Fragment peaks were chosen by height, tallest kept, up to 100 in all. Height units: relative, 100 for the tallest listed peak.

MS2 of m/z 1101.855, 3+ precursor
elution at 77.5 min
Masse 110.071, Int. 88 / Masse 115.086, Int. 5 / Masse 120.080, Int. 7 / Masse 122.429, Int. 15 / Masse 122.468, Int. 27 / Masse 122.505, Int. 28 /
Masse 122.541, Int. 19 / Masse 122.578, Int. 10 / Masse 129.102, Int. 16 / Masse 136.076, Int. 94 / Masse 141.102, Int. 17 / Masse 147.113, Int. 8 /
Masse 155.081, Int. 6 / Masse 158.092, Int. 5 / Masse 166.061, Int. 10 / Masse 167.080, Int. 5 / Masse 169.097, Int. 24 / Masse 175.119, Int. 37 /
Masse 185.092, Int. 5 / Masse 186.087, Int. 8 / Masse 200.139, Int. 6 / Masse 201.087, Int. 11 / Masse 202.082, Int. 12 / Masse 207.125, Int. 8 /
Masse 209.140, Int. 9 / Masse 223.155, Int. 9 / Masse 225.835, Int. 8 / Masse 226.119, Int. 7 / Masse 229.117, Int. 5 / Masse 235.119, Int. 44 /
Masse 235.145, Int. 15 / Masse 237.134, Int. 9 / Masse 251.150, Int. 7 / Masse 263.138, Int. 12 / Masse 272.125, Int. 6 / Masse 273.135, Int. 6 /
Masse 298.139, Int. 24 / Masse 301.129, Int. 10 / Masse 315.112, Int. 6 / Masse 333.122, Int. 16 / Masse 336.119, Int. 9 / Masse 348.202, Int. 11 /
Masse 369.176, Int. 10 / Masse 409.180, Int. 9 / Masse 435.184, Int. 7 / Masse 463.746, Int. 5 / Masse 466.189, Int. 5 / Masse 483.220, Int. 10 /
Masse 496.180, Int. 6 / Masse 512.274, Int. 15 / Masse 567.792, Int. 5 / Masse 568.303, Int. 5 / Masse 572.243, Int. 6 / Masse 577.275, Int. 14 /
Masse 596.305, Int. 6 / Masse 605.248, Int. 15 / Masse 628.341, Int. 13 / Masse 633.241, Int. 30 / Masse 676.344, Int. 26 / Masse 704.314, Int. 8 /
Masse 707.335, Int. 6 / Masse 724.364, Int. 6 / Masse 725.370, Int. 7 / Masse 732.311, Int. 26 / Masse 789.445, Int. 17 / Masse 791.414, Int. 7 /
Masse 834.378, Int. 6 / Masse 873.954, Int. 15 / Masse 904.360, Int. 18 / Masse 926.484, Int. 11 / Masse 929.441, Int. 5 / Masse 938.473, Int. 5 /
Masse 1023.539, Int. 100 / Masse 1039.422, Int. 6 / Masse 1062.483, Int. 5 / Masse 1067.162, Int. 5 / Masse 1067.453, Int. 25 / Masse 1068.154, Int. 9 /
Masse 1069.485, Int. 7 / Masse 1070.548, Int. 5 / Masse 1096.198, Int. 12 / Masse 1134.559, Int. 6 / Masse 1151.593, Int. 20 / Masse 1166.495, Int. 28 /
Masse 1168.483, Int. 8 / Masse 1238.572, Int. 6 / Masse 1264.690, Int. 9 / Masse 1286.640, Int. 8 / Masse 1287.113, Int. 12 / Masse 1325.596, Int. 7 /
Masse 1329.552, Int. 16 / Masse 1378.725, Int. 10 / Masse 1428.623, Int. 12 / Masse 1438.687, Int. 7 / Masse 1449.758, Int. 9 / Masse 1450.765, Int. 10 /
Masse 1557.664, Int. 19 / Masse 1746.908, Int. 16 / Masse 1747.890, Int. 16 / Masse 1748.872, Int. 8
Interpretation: NSMYHVGDYVYVEPAEANLQPHIVC(cam)IER [very strong]
PTMs: carbamidomethylation on C25
Elemental formula: C146H219N39O45S2
Bonds covered: 19 of 27
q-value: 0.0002
Protein match: Protein polybromo-1 (PBRM1, Q86U86)
Residues: 955-982
Measured neutral mass: 3302.543 Da
Matched peaks:
* 175.119 = y1+
* 577.275 = y4+
* 676.344 = y5+
* 926.484 = y7+
* 463.746 = y7++
* 1023.539 = y8+
* 512.274 = y8++
* 1151.593 = y9+
* 1264.690 = y10+
* 1378.725 = y11+
* 1449.758 = y12+
* 1746.908 = y15+
* 873.954 = y15++
* 938.473 = y16++
* 202.082 = b2+
* 333.122 = b3+
* 496.180 = b4+
* 633.241 = b5+
* 732.311 = b6+
* 904.360 = b8+
* 1166.495 = b10+
* 1329.552 = b11+
* 1428.623 = b12+
* 1557.664 = b13+
* 158.092 = y1-NH3+
* 1134.559 = y9-NH3+
* 567.792 = y9-NH3++
* 315.112 = b3-H2O+
* 605.248 = a5+
* 704.314 = a6+
* 141.102 = int PA-CO
* 169.097 = int PA
* 186.087 = int AN
* 201.087 = int AE
* 207.125 = int PH-CO
* 209.140 = int HV-CO
* 223.155 = int HI-CO
* 226.119 = int QP
* 229.117 = int VE
* 235.119 = int PH
* 235.145 = int YV-CO
* 237.134 = int HV
* 251.150 = int HI
* 263.138 = int YV
* 272.125 = int VGD
* 273.135 = int YH-CO
* 298.139 = int EPA
* 301.129 = int YH
* 336.119 = int GDY
* 348.202 = int PHI
* 369.176 = int PAEA
* 409.180 = int HVGD
* 435.184 = int VGDY
* 483.220 = int PAEAN
* 596.305 = int PAEANL
* 110.071 = imm(H)
* 136.076 = imm(Y)
* 1450.765 = y12+ isotope

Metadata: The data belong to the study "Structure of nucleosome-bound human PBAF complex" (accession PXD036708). The specimen is from Homo sapiens. Sample conditions: strain: Expi293F; material: purified recombinant PBAF complex bound to acetylated nucleosome; treatment: DSS cross-linking with ADP-BeF3. Peptides were generated by digestion with trypsin. These are HCD spectra acquired on Q Exactive.